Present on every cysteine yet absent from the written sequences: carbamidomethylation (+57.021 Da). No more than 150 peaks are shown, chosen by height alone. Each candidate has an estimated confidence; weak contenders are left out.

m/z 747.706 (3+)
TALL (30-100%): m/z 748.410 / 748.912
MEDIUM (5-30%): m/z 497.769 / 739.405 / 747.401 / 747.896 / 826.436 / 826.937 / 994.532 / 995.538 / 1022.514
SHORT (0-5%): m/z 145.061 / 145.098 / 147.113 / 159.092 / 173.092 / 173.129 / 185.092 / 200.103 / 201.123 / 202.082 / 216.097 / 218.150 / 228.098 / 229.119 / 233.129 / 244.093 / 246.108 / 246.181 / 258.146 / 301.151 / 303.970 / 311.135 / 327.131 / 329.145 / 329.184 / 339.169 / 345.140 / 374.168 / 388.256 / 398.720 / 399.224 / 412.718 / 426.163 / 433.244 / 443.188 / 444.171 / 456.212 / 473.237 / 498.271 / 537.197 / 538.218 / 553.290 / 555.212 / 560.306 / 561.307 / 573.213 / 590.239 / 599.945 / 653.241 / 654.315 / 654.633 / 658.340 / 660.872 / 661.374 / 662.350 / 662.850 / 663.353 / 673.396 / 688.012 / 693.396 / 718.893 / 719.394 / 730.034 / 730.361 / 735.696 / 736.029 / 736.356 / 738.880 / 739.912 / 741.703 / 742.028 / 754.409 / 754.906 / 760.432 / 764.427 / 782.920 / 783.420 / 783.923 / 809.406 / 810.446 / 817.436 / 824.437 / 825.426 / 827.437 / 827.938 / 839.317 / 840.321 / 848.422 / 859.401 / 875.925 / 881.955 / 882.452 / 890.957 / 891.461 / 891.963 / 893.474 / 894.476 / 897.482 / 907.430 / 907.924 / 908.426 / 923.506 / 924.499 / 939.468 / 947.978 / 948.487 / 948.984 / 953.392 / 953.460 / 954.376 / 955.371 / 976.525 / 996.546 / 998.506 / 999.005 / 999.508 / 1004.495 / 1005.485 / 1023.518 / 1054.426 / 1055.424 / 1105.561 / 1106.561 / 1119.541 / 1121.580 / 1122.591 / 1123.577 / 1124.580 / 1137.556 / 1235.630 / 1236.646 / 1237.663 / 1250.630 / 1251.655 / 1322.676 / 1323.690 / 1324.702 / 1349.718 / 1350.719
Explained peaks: b2 145.061, y1 147.113, int LS-CO 173.129, int PS 185.092, int LS 201.123, int TN 216.097, b3-H2O 228.098, int DL 229.119, int NE 244.093, b3 246.108, y2-NH3 258.146, int TNE-H2O 327.131, b4-H2O 329.145, int SGAL 329.184, int TNE 345.140, y3 388.256, int IGDL 399.224, b5-H2O 443.188, b5-NH3 444.171, y9²⁺ 497.769, y9²⁺ 13C 498.271, y10-H2O²⁺ 553.290, y5 560.306, y5 13C 561.307, b6-NH3 573.213, b6 590.239, y12²⁺ 662.350, y12²⁺ 13C 662.850, y12²⁺ 13C2 663.353, y13²⁺ 718.893, y13²⁺ 13C 719.394, prec-H2O³⁺ 741.703, y14²⁺ 754.409, y14²⁺ 13C 754.906, y15²⁺ 782.920, y15²⁺ 13C 783.420, y15²⁺ 13C2 783.923, y7 810.446, y16-H2O²⁺ 817.436, y16²⁺ 826.436, y16²⁺ 13C 826.937, y16²⁺ 13C2 827.437, y16²⁺ 13C3 827.938, y17-H2O²⁺ 881.955, y17-H2O²⁺ 13C 882.452, y17²⁺ 890.957, y17²⁺ 13C 891.461, y17²⁺ 13C2 891.963, y8 897.482, y18-NH3²⁺ 939.468, y18²⁺ 947.978, y18²⁺ 13C 948.487, y18²⁺ 13C2 948.984, y9-H2O 976.525, y9 994.532, y9 13C 995.538, y9 13C2 996.546, y19²⁺ 998.506, y19²⁺ 13C 999.005, y19²⁺ 13C2 999.508, y10-H2O 1105.561, y10-H2O 13C 1106.561, y10 1123.577, y10 13C 1124.580, y12 1323.690, y12 13C 1324.702
Best match: SGTTNESGALSLEPSHIGDLQK 99%
PTMs: none
Matched intensity: 36%
From protein: Nuclear FMR1 interacting protein 2 (NUFIP2, A0AAA9TDA2)
Species: Bos taurus
Measured neutral mass: 2240.096 Da
Probable second peptide in the scan: TASNVEEAFINTAK/2 at m/z 747.88, with b2 173.092, y2 218.150, b4 374.168, y4 433.244, b5 473.237, y6 693.396, y7 764.427, y8 893.474, y9 1022.514, y10 1121.580, y11 1235.630

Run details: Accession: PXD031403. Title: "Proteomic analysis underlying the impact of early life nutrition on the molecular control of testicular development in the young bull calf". Sample source (organism): Bos taurus. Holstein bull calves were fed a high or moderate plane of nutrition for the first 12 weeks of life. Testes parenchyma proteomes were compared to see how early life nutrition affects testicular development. Sample conditions: material: testes parenchyma. The peptides result from digestion with trypsin. Note that the data were acquired on Q Exactive with HCD fragmentation.